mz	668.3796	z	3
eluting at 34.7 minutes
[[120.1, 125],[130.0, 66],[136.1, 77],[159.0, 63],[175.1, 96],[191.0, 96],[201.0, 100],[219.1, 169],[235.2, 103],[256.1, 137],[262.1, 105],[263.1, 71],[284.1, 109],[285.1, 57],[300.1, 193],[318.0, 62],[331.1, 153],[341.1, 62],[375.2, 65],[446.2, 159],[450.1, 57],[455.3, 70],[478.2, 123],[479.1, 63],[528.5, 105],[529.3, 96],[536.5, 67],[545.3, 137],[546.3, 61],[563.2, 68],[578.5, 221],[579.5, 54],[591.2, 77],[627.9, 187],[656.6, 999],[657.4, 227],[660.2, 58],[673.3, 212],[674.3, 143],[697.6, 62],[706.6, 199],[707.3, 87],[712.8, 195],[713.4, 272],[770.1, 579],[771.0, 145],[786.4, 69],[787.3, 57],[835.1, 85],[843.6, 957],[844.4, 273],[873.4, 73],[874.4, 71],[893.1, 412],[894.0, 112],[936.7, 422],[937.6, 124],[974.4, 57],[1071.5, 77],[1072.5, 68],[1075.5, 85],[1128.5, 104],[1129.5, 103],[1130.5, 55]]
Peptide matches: {"MSVFNLGVVFGPTLLRPR": "99%"}
Modifications: none; Molecular formula: C93H151N25O22S; Calculated mass: 2002.1186 Da; Mass error: -0.8 ppm; Share of listed intensity explained: 51%; Bonds covered: 11 of 17; Protein: Rho GTPase-activating protein Graf (Graf, X2JDY8); Order taken from the database: G11-P17
Fragment ions:
175.1: y1
455.3: y8++
529.3: y9++
578.5: y10++
627.9: y11++
656.6: y12++
713.4: y13++
770.1: y14++
843.6: y15++
893.1: y16++
936.7: y17++
219.1: b2
318.0: b3
201.0: b2-H2O
300.1: b3-H2O
191.0: a2
120.1: imm F

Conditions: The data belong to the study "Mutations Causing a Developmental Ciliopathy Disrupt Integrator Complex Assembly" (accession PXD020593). The study covers Drosophila melanogaster and Homo sapiens. Sample details: strain: S2. Digestion of the proteins employed trypsin. Measured on Orbitrap Fusion. Fragment masses are of low resolution, good to about 0.5 m/z.